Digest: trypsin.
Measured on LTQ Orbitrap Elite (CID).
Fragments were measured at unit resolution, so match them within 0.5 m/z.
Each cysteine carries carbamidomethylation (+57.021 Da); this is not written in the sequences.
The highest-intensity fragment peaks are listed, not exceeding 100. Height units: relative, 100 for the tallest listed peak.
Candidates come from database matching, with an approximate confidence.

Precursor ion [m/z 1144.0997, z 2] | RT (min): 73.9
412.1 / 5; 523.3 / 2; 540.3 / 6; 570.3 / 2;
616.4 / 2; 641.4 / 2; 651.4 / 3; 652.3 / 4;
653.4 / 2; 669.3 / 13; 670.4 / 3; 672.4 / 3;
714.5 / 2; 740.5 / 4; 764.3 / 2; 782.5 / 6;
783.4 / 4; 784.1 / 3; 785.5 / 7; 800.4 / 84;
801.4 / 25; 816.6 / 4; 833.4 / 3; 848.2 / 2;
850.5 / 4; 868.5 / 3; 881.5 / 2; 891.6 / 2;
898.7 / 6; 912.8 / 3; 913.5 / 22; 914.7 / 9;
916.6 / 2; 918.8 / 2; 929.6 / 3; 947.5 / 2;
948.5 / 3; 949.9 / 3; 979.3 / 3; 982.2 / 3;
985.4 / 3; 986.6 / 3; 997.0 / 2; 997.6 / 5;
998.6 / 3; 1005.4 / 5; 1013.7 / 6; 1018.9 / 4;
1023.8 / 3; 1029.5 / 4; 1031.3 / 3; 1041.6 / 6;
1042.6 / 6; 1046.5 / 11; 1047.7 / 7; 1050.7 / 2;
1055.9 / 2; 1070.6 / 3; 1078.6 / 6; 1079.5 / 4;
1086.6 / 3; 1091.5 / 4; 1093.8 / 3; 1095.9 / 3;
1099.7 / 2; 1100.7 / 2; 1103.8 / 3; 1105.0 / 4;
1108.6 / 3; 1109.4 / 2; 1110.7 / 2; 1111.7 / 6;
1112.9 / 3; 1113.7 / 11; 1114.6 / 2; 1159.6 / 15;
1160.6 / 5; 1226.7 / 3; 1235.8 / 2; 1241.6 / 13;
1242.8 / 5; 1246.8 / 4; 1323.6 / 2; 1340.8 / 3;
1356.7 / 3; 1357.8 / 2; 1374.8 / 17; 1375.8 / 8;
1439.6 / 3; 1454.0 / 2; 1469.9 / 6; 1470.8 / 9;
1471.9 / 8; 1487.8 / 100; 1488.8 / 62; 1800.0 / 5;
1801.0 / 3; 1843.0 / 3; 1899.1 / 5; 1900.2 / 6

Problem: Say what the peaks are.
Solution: 616.4 (y5), 782.5 (y7-H2O), 800.4 (y7), 801.4 (y7 isotope), 833.4 (b8), 913.5 (y8), 914.7 (y8 isotope), 947.5 (b9), 1029.5 (b10-NH3), 1041.6 (y9), 1046.5 (b10), 1047.7 (b10 isotope), 1110.7 (y10-H2O), 1159.6 (b11), 1160.6 (b11 isotope), 1241.6 (y11), 1242.8 (y11 isotope), 1246.8 (b12), 1340.8 (y12), 1356.7 (b13-H2O), 1374.8 (b13), 1375.8 (b13 isotope), 1470.8 (b14-NH3), 1471.9 (b14-NH3 isotope), 1487.8 (b14), 1488.8 (b14 isotope), 1800.0 (b17), 1801.0 (b17 isotope), 1899.1 (b18), 1900.2 (b18 isotope)

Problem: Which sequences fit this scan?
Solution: NFLAGSKDNVISQIPSQVQEL - 99%

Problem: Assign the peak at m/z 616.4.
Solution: What appears at m/z 616.4 is y5, namely the last 5 residues (QVQEL), charge 1+.

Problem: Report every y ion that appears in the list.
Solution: y5, y7, y8, y9, y11 and y12.

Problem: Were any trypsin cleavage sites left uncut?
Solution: 1 (after K7).

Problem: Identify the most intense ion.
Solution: mz=1487.8; ion=b14; description=the first 14 residues (NFLAGSKDNVISQI), charge 1+